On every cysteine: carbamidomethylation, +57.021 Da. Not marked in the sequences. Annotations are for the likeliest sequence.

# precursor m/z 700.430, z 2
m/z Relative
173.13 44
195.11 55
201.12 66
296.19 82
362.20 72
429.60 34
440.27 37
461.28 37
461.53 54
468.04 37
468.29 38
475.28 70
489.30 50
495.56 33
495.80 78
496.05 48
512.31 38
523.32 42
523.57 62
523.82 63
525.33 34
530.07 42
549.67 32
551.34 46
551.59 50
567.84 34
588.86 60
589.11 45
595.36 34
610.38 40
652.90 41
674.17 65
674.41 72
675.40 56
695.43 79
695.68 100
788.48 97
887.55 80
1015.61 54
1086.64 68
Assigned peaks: 362.20 is y3 | 475.28 is y4 | 675.40 is y6 | 788.48 is y7 | 887.55 is y8 | 1015.61 is y9 | 1086.64 is y10 | 201.12 is b2 | 296.19 is b3-18 | 173.13 is a2
ID: LSIAQVLTVISQK
Conf.: 0.99
PTMs: none
Calculated monoisotopic mass: 1398.8446 Da
Matched intensity: 32%
Backbone bonds with an ion: 8 of 12
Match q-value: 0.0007
Precursor neutral mass: 1398.845 Da
Residues the ladder does not order: L1-S2, T8-V9, S11-K13

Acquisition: Recorded for this sample: organism: Nicotiana benthamiana. The protein sample was treated with trypsin for digestion. These are HCD spectra acquired on Orbitrap Exploris 480.